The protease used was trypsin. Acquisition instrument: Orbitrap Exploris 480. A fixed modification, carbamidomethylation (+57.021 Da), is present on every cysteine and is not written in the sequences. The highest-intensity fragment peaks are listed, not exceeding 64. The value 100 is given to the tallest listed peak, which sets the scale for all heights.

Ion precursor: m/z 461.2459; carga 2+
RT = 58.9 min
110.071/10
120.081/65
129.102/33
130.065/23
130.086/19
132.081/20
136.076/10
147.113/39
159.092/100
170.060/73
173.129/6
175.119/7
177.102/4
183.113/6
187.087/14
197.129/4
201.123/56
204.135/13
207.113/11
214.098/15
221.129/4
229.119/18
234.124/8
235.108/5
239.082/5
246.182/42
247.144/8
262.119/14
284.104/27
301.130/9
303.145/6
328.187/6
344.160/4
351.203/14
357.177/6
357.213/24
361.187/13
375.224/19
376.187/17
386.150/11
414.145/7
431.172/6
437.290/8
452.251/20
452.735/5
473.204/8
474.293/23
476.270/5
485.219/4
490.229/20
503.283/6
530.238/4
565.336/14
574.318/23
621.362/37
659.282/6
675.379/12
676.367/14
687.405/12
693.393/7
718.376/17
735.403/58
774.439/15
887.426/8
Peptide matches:
1. WNFVEVK 99%
Modified residues: none | Calculated mass: 920.4756 Da | Mass error: +1.8 ppm | Cleavages seen: 6 of 6 | Specificity: one end was not made by the enzyme | Residues whose order the peaks leave open: none
Marked peaks: [(147.11, "y1"), (246.18, "y2"), (375.22, "y3"), (474.29, "y4"), (621.36, "y5"), (735.40, "y6"), (301.13, "b2"), (129.10, "y1-18"), (130.09, "y1-17"), (357.21, "y3-18"), (718.38, "y6-17"), (284.10, "b2-17"), (431.17, "b3-17"), (530.24, "b4-17"), (659.28, "b5-17"), (452.74, "precursor-17(2+)"), (201.12, "int. VE-28"), (229.12, "int. VE"), (234.12, "int. NF-28"), (247.14, "int. FV"), (262.12, "int. NF"), (328.19, "int. VEV"), (361.19, "int. NFV"), (376.19, "int. FVE"), (490.23, "int. NFVE"), (120.08, "Imm-F"), (159.09, "Imm-W")]